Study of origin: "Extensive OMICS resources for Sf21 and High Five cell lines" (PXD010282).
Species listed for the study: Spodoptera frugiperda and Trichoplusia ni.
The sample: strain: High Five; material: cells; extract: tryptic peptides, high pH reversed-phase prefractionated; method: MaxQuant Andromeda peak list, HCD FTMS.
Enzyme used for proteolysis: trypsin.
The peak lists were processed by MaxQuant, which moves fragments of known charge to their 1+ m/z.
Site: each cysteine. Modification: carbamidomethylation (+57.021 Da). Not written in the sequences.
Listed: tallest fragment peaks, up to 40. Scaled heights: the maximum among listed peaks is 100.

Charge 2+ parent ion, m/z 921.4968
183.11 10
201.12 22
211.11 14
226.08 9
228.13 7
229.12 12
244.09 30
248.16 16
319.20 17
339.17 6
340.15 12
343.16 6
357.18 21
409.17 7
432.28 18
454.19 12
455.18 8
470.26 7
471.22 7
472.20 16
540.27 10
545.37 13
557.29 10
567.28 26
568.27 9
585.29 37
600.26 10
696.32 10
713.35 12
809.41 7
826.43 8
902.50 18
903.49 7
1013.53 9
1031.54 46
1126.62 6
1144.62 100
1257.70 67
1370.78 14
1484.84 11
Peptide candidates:
  EVENLILENNELLATK 0.99
Mods: none
Chemical formula: C80H136N20O29
Theoretical neutral mass: 1840.9782 Da
Error: +0.5 ppm
Share of listed intensity explained: 88%
Cleavages seen: 11 of 15
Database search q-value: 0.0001
Assigned peaks: 201.12 = a2+ | 211.11 = b2-H2O+ | 226.08 = internal EN-H2O | 228.13 = internal NL | 229.12 = b2+ | 244.09 = internal EN | 248.16 = y2+ | 319.20 = y3+ | 339.17 = internal ENL-H2O | 340.15 = b3-H2O+ | 343.16 = internal VEN | 357.18 = internal ENL | 432.28 = y4+ | 454.19 = b4-H2O+ | 455.18 = b4-NH3+ | 470.26 = internal ENLI | 471.22 = internal LENN | 472.20 = b4+ | 545.37 = y5+ | 557.29 = a5+ | 567.28 = b5-H2O+ | 568.27 = b5-NH3+ | 585.29 = b5+ | 902.50 = y8+ | 1013.53 = y9-H2O+ | 1031.54 = y9+ | 1126.62 = y10-H2O+ | 1144.62 = y10+ | 1257.70 = y11+ | 1370.78 = y12+ | 1484.84 = y13+